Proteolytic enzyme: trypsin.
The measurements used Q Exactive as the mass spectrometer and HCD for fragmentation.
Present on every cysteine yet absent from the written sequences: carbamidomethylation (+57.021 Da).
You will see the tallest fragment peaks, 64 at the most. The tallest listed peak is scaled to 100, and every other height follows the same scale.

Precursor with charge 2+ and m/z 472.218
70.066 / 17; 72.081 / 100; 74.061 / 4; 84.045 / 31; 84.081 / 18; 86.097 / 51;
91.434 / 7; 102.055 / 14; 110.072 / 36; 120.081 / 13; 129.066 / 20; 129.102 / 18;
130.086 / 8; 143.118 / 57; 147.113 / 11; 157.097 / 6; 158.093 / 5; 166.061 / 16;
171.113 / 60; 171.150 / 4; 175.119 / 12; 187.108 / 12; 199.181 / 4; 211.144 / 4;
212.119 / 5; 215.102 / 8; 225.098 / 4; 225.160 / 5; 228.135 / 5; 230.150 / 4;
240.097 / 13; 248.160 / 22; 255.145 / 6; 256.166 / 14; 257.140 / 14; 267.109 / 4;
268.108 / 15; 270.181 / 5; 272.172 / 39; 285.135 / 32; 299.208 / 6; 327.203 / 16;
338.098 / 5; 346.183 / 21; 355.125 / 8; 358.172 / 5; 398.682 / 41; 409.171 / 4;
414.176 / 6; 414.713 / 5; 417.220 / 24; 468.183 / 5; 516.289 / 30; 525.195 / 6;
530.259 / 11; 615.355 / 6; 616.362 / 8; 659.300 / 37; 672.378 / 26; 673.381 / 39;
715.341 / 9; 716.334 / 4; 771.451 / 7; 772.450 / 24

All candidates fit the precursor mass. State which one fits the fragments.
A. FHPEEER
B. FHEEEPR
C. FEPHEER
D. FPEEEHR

B
Number of matched b and y ions: 4 for A, 7 for B, 2 for C and 2 for D.

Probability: 0.98
Peak identities: P immonium (70.07), E-H2O immonium (84.05), E immonium (102.06), H immonium (110.07), F immonium (120.08), y1-NH3 (158.09), y1 (175.12), y2-NH3 (255.15), a2 (257.14), y2 (272.17), b2 (285.14), y6(2+) (398.68), b3 (414.18), int. HEEE (525.20), y4 (530.26), y5 (659.30)